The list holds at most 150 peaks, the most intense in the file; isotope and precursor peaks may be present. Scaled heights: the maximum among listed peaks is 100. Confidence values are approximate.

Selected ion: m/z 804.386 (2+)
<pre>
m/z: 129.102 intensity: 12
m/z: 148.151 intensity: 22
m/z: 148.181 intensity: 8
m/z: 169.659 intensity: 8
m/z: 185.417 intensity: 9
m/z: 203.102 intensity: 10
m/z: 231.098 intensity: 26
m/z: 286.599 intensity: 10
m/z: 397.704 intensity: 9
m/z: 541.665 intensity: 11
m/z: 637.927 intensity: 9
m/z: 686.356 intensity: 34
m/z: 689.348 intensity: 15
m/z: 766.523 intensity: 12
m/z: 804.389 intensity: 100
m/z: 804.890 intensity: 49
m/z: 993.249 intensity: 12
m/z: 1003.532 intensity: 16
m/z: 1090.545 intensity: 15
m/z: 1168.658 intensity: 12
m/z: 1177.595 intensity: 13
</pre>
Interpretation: TEEASSGFLPGDRNK
Certainty: fairly high, 90%
Other contenders: none
Molecular formula: C67H106N20O26
Explained intensity: 70%
Cleavages seen: 5 of 14
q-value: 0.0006
Source protein: LIM domain only protein 7 (LMO7, Q8WWI1)
Protein's organism: Homo sapiens
Observed mass: 1606.757 Da
Order not shown by the fragments: T1-E2, E3-A4, G7-L9, P10-K15
Fragment ions:
y6: 686.36
y9: 1003.53
y10: 1090.55
y11: 1177.60
y13^2: 689.35
b2: 231.10
y1-18: 129.10
a2: 203.10
p^2: 804.39
p^2 13C: 804.89

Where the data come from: The sample was obtained from Homo sapiens. Sample conditions: strain: HepG2; material: cell lysate; extract: RNA pulldown, in-gel tryptic digest. Proteins were cut into peptides with trypsin. Which instrument and fragmentation? Orbitrap Fusion and HCD.